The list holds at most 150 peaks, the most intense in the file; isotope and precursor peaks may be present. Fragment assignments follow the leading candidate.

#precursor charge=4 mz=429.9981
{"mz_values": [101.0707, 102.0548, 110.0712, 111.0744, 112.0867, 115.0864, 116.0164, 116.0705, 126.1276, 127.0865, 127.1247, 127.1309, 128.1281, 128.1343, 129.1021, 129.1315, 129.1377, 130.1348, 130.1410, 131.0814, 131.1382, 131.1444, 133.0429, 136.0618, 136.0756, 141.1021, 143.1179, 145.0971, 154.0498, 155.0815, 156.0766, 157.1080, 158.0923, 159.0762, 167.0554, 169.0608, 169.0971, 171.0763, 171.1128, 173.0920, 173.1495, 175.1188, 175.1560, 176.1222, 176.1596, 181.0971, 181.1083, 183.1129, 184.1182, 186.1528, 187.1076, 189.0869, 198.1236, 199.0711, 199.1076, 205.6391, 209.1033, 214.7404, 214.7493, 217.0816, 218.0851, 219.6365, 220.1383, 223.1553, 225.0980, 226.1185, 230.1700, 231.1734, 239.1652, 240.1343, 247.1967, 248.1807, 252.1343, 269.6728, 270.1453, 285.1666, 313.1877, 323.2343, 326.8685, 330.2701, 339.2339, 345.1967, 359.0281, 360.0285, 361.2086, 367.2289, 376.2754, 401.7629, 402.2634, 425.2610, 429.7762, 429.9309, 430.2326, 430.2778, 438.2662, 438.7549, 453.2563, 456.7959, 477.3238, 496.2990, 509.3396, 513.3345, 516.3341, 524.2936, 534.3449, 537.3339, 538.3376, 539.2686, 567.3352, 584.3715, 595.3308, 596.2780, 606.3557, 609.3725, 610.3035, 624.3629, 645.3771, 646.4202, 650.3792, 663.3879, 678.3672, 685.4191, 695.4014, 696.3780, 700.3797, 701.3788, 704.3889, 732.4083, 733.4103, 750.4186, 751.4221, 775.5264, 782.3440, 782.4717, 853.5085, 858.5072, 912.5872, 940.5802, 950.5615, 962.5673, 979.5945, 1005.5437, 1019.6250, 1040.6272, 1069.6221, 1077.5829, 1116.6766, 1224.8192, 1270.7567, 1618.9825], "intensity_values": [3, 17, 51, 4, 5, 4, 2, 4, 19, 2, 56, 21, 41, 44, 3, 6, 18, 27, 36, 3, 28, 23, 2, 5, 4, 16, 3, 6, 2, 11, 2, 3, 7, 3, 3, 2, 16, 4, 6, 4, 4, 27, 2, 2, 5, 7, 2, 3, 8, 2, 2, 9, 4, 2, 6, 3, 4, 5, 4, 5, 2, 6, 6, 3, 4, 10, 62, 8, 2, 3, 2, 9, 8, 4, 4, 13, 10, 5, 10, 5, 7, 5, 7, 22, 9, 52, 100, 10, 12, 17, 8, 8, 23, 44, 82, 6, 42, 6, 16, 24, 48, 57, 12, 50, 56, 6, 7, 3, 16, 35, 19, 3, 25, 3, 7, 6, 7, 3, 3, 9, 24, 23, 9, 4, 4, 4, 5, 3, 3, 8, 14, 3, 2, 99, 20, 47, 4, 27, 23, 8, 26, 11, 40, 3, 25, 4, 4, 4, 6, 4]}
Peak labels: 376.2754 y1 | 782.4717 y5 | 230.1700 tag ion | 513.3345 y2 | 127.1247 reporter ion | 110.0712 imm(H) | 524.2936 b6 | 128.1343 reporter ion | 453.2563 b5 | 128.1281 reporter ion | 130.1410 reporter ion | 584.3715 y3 | 131.1382 reporter ion | 130.1348 reporter ion | 496.2990 a6 | 678.3672 b8-H2O | 685.4191 y4 | 950.5615 y7 | 131.1444 reporter ion | 127.1309 reporter ion | 853.5085 y6 | 126.1276 reporter ion | 595.3308 b7 | 129.1377 reporter ion | 425.2610 a5 | 567.3352 a7 | 285.1666 b3 | 226.1185 internal-GAP | 252.1343 internal-TAP-H2O | 231.1734 tag ion isotope | 129.1315 reporter ion | 112.0867 imm(R-NH3) | 270.1453 internal-TAP | 696.3780 b8 | 111.0744 imm(H) isotope | 240.1343 internal-APA
Sequences that fit: {"RGAPAAATAPAPTAHK(+229.16)": "almost certain, 99%"}
Modifications: a TMT 6/10/11-plex tag on K16
Formula: C72[13C]4H126N23[15N]O21
Mass error: -0.1 ppm
Backbone bonds with an ion: 12 of 15
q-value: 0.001
Protein's organism: Homo sapiens
Observed mass: 1715.963 Da
Order not shown by the fragments: R1-A3, P4-A5

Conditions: Sample organism: Homo sapiens. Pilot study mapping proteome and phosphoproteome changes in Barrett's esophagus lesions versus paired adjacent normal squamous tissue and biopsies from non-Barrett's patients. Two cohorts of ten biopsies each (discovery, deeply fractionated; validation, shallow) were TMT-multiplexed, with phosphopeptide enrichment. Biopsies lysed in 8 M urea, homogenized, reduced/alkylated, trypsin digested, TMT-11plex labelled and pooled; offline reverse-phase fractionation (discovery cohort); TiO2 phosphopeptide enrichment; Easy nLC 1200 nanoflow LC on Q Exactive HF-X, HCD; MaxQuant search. Digestion protease: trypsin. Mass spectrometer: Q Exactive HF-X. Note that fragments of known charge are reported as if singly charged.